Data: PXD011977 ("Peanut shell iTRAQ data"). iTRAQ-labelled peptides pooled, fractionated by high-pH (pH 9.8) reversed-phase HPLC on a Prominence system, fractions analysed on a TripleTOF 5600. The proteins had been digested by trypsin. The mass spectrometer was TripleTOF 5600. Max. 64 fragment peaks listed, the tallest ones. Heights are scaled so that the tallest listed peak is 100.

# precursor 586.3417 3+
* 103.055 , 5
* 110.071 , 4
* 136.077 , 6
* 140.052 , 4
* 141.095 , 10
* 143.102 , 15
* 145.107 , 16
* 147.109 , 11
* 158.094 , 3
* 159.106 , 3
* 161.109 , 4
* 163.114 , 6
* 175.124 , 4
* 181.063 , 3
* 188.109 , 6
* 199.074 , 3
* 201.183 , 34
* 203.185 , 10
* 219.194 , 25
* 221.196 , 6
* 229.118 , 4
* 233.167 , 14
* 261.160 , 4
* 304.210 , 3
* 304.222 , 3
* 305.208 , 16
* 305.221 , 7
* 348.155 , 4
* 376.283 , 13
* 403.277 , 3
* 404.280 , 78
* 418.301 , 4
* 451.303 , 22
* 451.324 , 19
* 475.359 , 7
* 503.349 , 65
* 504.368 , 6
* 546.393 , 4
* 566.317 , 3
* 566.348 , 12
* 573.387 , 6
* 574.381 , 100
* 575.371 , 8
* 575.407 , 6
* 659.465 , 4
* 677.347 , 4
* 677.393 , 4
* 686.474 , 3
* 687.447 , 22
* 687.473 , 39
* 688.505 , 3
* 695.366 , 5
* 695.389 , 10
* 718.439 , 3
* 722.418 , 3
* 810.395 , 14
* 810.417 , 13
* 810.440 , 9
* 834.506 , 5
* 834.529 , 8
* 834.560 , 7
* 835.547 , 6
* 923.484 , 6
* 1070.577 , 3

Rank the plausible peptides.
(itraq8)-VVAIFIDEDK(itraq8) [99%]

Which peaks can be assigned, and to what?
* 451.324 = y1
* 566.348 = y2
* 695.389 = y3
* 810.417 = y4
* 923.484 = y5
* 1070.577 = y6
* 677.393 = y9++
* 404.280 = b1
* 503.349 = b2
* 574.381 = b3
* 687.473 = b4
* 834.529 = b5
* 376.283 = a1
* 475.359 = a2
* 546.393 = a3
* 229.118 = internal-ID
* 233.167 = internal-IF-CO
* 261.160 = internal-IF

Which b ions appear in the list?
b1, b2, b3, b4 and b5.

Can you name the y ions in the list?
y1, y2, y3, y4, y5, y6 and y9.

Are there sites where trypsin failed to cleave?
There are none.

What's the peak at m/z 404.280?
You are looking at b1 at m/z 404.280, which corresponds to the first residue (V), charge 1+.